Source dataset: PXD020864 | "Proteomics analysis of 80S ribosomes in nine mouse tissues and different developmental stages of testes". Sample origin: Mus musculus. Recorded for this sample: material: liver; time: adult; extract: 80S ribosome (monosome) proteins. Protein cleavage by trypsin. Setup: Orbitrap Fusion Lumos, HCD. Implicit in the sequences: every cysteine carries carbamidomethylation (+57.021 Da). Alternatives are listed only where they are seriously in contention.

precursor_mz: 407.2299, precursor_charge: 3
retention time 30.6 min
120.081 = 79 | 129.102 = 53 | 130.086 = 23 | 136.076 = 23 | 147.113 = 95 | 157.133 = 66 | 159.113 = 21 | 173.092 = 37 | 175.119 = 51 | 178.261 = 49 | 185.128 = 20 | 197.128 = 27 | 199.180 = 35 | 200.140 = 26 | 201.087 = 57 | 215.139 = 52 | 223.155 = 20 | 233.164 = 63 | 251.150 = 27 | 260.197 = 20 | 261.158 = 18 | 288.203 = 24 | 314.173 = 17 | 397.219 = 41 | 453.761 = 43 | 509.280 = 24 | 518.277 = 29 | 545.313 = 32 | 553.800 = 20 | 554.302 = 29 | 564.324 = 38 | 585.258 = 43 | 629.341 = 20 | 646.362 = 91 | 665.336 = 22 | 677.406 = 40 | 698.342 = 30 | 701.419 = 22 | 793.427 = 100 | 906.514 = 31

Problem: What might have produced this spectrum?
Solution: {"LAELFTNQRK": "99%"}

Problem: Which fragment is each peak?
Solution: imm(F) at 120.08, y1-H2O at 129.10, y1-NH3 at 130.09, y1 at 147.11, a2 at 157.13, internal AE-CO at 173.09, b2 at 185.13, internal AE at 201.09, internal LF-CO at 233.16, internal LF at 261.16, b3 at 314.17, y6++ at 397.22, y7++ at 453.76, y8-H2O++ at 509.28, y8++ at 518.28, y4 at 545.31, y9++ at 553.80, y5-NH3 at 629.34, y5 at 646.36, y6 at 793.43, y7 at 906.51

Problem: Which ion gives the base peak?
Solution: The signal at m/z 793.427 is annotated y6: the last 6 residues (FTNQRK), charge 1+.

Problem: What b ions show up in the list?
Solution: b2 and b3.